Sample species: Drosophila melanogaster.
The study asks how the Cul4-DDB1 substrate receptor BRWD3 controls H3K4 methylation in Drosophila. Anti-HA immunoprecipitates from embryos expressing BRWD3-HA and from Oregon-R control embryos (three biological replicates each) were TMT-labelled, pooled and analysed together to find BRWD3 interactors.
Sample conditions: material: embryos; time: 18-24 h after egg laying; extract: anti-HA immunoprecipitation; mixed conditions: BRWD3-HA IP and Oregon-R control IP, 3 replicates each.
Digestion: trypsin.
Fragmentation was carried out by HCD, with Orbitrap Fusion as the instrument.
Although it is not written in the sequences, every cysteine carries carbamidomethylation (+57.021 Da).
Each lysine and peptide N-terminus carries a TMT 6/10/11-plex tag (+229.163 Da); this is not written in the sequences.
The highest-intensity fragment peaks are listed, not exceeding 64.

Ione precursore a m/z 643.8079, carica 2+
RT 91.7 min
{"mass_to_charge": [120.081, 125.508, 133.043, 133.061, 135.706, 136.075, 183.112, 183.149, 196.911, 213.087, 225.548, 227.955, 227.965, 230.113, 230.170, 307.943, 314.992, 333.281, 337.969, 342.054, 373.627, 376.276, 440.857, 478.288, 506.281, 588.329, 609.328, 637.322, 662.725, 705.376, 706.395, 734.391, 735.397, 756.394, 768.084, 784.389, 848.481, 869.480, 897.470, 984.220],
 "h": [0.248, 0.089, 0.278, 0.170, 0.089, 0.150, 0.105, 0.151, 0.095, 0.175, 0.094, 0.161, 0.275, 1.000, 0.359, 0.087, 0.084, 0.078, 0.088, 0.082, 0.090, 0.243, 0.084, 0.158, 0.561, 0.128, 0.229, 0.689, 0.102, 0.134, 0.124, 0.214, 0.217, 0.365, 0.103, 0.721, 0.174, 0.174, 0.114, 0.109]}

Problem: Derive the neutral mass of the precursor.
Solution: Applying (m/z − 1.00728) × 2 yields 1285.601 Da.

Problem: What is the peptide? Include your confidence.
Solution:
- FEMFLCPN	confident, 99%

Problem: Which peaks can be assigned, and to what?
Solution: y1 (133.061), y2 (230.113), b2 (506.281), b3 (637.322), b4 (784.389), b5 (897.470), y2-NH3 (213.087), a2 (478.288), a3 (609.328), a4 (756.394), a5 (869.480), F immonium (120.081), C(cam) immonium (133.043), tag ion (230.170)

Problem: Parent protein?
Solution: IP21342p (CG15786-RA, C3KGQ8), residues 212 to 219; it is shared, with other genes numbering 2.

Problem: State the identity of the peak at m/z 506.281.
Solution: It is b2 at m/z 506.281: the first 2 residues (FE), charge 1+.

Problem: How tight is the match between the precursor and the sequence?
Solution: m/z (calc) = 643.8092; error = -2.0 ppm.

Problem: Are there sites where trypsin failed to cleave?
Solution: Missed cleavages: none.